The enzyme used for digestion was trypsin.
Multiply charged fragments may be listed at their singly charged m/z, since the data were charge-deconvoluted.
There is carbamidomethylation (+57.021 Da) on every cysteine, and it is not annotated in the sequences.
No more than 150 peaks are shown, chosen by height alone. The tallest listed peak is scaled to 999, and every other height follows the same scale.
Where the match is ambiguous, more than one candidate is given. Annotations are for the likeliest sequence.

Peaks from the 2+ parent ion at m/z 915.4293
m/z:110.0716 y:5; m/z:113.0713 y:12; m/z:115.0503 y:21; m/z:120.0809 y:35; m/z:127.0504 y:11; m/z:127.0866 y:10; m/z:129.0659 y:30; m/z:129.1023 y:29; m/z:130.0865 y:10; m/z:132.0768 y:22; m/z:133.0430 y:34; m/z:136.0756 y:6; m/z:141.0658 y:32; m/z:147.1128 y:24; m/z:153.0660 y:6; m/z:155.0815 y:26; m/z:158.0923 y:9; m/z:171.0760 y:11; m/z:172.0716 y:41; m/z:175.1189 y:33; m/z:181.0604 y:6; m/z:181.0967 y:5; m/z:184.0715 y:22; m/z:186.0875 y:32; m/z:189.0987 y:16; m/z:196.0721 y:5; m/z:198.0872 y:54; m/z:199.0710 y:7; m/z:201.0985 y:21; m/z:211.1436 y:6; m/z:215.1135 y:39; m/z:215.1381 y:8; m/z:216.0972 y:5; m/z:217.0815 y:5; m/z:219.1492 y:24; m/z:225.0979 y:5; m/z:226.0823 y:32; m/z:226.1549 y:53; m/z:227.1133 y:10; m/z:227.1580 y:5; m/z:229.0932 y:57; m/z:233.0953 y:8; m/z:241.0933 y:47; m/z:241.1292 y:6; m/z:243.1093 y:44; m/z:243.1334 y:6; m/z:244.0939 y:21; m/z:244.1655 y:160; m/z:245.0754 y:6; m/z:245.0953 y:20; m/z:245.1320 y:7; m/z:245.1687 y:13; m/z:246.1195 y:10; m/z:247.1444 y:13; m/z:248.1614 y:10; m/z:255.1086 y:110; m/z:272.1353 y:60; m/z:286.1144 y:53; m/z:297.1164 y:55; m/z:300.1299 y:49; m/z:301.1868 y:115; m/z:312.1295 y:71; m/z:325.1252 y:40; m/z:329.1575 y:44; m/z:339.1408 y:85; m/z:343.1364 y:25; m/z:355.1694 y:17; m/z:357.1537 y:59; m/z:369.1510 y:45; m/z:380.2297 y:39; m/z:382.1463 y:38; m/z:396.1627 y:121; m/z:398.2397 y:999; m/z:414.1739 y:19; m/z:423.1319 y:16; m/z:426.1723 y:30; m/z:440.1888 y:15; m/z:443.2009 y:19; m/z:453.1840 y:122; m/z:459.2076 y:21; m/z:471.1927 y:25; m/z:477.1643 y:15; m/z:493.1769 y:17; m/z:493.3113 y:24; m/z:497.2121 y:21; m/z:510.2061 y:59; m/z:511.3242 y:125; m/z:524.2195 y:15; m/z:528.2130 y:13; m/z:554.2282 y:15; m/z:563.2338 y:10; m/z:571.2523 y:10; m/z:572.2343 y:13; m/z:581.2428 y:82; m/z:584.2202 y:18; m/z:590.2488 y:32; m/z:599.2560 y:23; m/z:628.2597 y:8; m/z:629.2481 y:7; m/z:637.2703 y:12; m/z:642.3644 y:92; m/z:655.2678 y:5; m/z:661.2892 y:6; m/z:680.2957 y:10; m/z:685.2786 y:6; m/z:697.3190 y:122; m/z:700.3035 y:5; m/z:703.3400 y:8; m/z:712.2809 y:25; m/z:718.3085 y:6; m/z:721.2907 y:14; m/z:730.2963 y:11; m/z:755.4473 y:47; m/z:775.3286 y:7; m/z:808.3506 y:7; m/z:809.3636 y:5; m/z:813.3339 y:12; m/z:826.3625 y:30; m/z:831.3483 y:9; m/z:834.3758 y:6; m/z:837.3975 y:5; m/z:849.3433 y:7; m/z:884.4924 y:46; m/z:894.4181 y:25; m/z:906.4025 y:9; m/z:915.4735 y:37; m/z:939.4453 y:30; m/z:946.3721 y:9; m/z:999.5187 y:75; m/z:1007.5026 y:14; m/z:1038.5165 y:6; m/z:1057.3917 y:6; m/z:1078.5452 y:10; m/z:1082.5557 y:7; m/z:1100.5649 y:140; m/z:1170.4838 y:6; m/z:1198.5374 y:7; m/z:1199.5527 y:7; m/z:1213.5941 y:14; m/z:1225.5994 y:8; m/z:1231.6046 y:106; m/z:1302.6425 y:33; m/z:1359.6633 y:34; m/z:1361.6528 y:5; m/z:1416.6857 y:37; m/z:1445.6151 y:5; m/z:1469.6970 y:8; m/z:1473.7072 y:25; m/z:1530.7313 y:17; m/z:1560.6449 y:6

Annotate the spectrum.
m/z 147.11: y1+ +K
m/z 244.17: y2+ +P
m/z 301.19: y3+ +G
m/z 398.24: y4+ +P
m/z 511.32: y5+ +L
m/z 642.36: y6+ +M
m/z 755.45: y7+ +I
m/z 884.49: y8+ +E
m/z 999.52: y9+ +D
m/z 1100.56: y10+ +T
m/z 1231.60: y11+ +M
m/z 1302.64: y12+ +A
m/z 1359.66: y13+ +G
m/z 1416.69: y14+ +G
m/z 1473.71: y15+ +G
m/z 1530.73: y16+ +G
m/z 129.07: b2+ +GA
m/z 186.09: b3+ +G
m/z 243.11: b4+ +G
m/z 300.13: b5+ +G
m/z 357.15: b6+ +G
m/z 414.17: b7+ +G
m/z 471.19: b8+ +G
m/z 528.21: b9+ +G
m/z 599.26: b10+ +A
m/z 730.30: b11+ +M
m/z 831.35: b12+ +T
m/z 946.37: b13+ +D
m/z 129.10: y1-H2O+
m/z 130.09: y1-NH3+
m/z 226.15: y2-H2O+
m/z 380.23: y4-H2O+
m/z 1082.56: y10-H2O+
m/z 1213.59: y11-H2O+
m/z 225.10: b4-H2O+
m/z 339.14: b6-H2O+
m/z 396.16: b7-H2O+
m/z 453.18: b8-H2O+
m/z 510.21: b9-H2O+
m/z 581.24: b10-H2O+
m/z 712.28: b11-H2O+
m/z 813.33: b12-H2O+
m/z 1057.39: b14-H2O+
m/z 1170.48: b15-H2O+
m/z 158.09: a3+
m/z 215.11: a4+
m/z 272.14: a5+
m/z 329.16: a6+
m/z 443.20: a8+
m/z 115.05: int(GG)
m/z 127.09: int(PG-CO)
m/z 155.08: int(PG)
m/z 172.07: int(GGG)
m/z 199.07: int(TD-H2O)
m/z 211.14: int(LP)
m/z 215.14: int(EI-CO)
m/z 217.08: int(TD)
m/z 229.09: int(GGGG)
m/z 233.10: int(MT)
m/z 243.13: int(EI)
m/z 245.08: int(DE)
m/z 245.13: int(IM)
m/z 459.21: int(TDEI)
m/z 477.16: int(MTDE)
m/z 227.16: y2-H2O+ isotope

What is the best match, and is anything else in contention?
GAGGGGGGGAMTDEIMLPGPK, almost certain

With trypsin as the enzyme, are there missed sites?
Missed sites: 0.

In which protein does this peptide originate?
Far upstream element-binding protein 1 isoform X3 (LOC118277075, A0A2H1WFS5, Spodoptera frugiperda), residues 195 to 215.